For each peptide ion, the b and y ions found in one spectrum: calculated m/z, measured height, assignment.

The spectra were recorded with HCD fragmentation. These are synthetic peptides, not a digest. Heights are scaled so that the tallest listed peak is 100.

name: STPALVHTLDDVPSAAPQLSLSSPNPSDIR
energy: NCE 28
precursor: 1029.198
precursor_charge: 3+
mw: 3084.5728
mz_array: [175.119,202.119,286.140,288.203,357.177,399.709,403.230,443.225,470.261,490.262,543.283,575.791,587.315,625.325,643.341,673.851,701.358,706.388,707.370,717.367,752.886,755.897,788.404,791.415,798.410,807.436,836.931,885.442,900.960,918.976,920.520,957.502,968.510,972.474,1001.018,1035.547,1057.560,1085.559,1101.076,1150.574,1172.591,1249.642,1285.675,1308.667,1346.695,1413.733,1433.727,1504.764,1510.786,1575.801,1581.823]
intensity_array: [10.3,0.9,0.7,42.1,1.7,3.9,3.0,1.5,2.0,2.1,0.9,2.2,24.9,3.6,0.8,2.7,4.6,2.6,2.3,2.9,6.3,100.0,15.5,8.4,87.3,4.5,1.4,57.6,7.0,19.3,8.2,12.2,1.3,83.0,4.6,4.8,2.1,25.4,3.0,13.1,50.6,66.7,17.3,3.0,1.8,4.6,2.7,12.1,43.8,67.2,3.6]
annotation: ["y1+","y3++","b3+","y2+","b4+","y7++","y3+","y8++","b5+","y4+","y10++","b11++","y5+","b12++","y12++","b13++","y6+","b7+","y13++","b14++","b15++","y14++","b16++","y15++","y7+","b8+","b17++","y8+","b18++","y18++","b9+","b19++","y19++","y9+","b20++","b10+","b21++","y10+","b22++","b11+","y11+","b12+","y12+","y25++","b13+","y13+","b14+","b15+","y14+","b16+","y15+"]

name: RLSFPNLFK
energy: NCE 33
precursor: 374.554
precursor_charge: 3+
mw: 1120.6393
mz_array: [147.113,261.158,270.192,294.181,301.176,309.684,357.224,407.265,504.293,521.308,618.361,715.389]
intensity_array: [44.5,5.7,26.1,32.6,7.0,7.2,100.0,13.6,66.1,15.8,23.5,7.9]
annotation: ["y1+","y4++","b2+","y2+","b5++","y5++","b3+","y3+","b4+","y4+","y5+","b6+"]

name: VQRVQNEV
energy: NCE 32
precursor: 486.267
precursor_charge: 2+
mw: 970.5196
mz_array: [118.086,228.134,306.185,361.172,363.206,384.235,427.728,483.304,611.362,725.405,744.400,854.448,872.458]
intensity_array: [27.1,24.4,8.7,9.0,22.3,49.0,22.4,29.0,89.6,100.0,41.8,55.8,34.5]
annotation: ["y1+","b2+","b5++","y3+","b6++","b3+","b7++","b4+","b5+","b6+","y6+","b7+","y7+"]

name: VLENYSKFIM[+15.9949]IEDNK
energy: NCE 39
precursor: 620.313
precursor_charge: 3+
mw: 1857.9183
mz_array: [147.113,213.160,261.156,376.183,505.225,577.300,618.309,621.315,702.347,765.345,878.429,981.504,1025.497,1153.592,1240.624]
intensity_array: [90.2,67.1,100.0,37.8,38.0,6.6,29.6,12.8,14.4,18.9,12.7,4.4,15.8,4.8,3.4]
annotation: ["y1+","b2+","y2+","y3+","y4+","y9++","y5+","b10++","y11++","y6+","y7+","b8+","y8+","y9+","y10+"]

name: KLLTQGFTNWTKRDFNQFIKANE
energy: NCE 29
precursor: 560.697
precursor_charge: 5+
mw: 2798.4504
mz_array: [148.060,242.186,262.103,355.270,456.318,461.233,461.235,574.320,637.655,671.338,709.893,720.360,721.388,739.368,755.394]
intensity_array: [100.0,14.0,4.6,21.7,16.2,12.9,12.9,18.1,6.7,36.1,12.7,23.0,9.8,97.5,9.7]
annotation: ["y1+","b2+","y2+","b3+","b4+","y11+++","y4+","y5+","y15+++","y16+++","b12++","y17+++","y6+","y18+++","y12++"]

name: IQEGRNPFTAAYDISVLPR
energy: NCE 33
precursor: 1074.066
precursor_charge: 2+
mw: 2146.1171
mz_array: [175.119,272.172,584.315,684.440,698.358,732.349,888.973,1104.605,1185.601,1205.652,1449.774,1463.691,1563.817,1875.960]
intensity_array: [14.2,25.1,19.9,100.0,19.7,18.3,54.2,16.7,10.4,9.3,52.9,86.5,17.2,14.7]
annotation: ["y1+","y2+","b5+","y6+","b6+","b13++","y16++","y10+","b11+","y11+","y13+","b13+","y14+","b17+"]

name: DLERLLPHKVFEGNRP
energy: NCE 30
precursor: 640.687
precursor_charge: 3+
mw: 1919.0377
mz_array: [116.071,443.236,473.759,487.775,551.822,572.279,590.815,601.356,674.890,719.347,740.430,818.416,946.510,974.542]
intensity_array: [9.3,9.2,33.3,13.6,100.0,13.0,8.4,68.9,14.3,58.7,29.4,71.8,18.4,20.4]
annotation: ["y1+","y4+","y8++","b8++","b9++","y5+","y10++","b10++","b11++","y6+","b6+","y7+","y8+","b8+"]

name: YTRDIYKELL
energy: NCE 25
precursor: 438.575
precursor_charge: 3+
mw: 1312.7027
mz_array: [132.102,211.113,245.186,265.118,268.627,325.169,333.197,374.229,389.739,406.701,421.219,470.748,502.324,525.303,535.269,536.246,575.827,591.811,649.330,665.387,812.394,893.498,940.489,1069.531]
intensity_array: [54.8,1.2,6.9,4.3,26.9,5.6,6.0,1.7,0.8,0.8,4.6,4.7,17.1,20.0,34.5,22.0,100.0,62.0,15.4,20.5,11.0,0.3,2.4,0.9]
annotation: ["y1+","b3++","y2+","b2+","b4++","b5++","y5++","y3+","y6++","b6++","b3+","b7++","y4+","y8++","b8++","b4+","y9++","b9++","b5+","y5+","b6+","y7+","b7+","b8+"]